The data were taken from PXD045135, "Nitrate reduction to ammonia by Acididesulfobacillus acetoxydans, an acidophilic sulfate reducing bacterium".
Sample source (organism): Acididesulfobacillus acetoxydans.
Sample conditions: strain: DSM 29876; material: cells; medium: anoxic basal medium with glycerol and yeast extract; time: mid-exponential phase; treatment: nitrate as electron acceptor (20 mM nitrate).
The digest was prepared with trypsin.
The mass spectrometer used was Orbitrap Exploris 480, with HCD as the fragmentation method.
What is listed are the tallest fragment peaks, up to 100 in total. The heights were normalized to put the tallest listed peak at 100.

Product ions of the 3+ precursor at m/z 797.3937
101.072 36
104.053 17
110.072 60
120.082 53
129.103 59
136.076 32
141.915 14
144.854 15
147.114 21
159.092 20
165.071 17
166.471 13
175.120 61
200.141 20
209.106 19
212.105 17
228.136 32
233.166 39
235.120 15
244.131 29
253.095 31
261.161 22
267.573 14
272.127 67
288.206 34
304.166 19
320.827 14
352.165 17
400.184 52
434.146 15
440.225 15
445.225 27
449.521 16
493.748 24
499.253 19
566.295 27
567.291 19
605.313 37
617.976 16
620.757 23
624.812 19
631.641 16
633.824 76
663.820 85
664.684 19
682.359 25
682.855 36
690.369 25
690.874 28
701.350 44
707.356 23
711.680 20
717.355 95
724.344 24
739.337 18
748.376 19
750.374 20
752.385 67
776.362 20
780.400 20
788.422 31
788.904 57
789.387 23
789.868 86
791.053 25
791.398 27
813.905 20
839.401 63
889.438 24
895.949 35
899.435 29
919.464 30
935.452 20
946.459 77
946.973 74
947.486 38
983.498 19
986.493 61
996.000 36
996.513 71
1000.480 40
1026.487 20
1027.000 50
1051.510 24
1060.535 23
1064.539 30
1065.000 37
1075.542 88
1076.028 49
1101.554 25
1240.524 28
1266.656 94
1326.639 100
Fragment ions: 175.120 y1, 605.313 y5, 752.385 y6, 889.438 y7, 445.225 y7^2, 986.493 y8, 493.748 y8^2, 1326.639 y11, 663.820 y11^2, 789.868 y13^2, 839.401 y14^2, 895.949 y15^2, 946.459 y16^2, 996.000 y17^2, 272.127 b3, 400.184 b4, 499.253 b5, 1064.539 b10, 1051.510 y18-NH3^2, 244.131 a3, 791.398 precursor-H2O^3, 352.165 internal-VHD, 101.072 imm(Q), 104.053 imm(M), 110.072 imm(H), 120.082 imm(F)
Top hit: DGVQVTLVHDPENPHFMALDR
Match probability: 99%
Other possibilities: none in contention
Elemental formula: C104H160N30O33S | Precursor mass error: +4.5 ppm | Backbone bonds with an ion: 12 of 20 | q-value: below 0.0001 | Protein match: D-alanine--D-alanine ligase (ddl, A0A8S0VXI6) | Residues: 76-96 | Species: Acididesulfobacillus acetoxydans | Order not shown by the fragments: D1-V3, H9-D10, P11-N13, M17-D20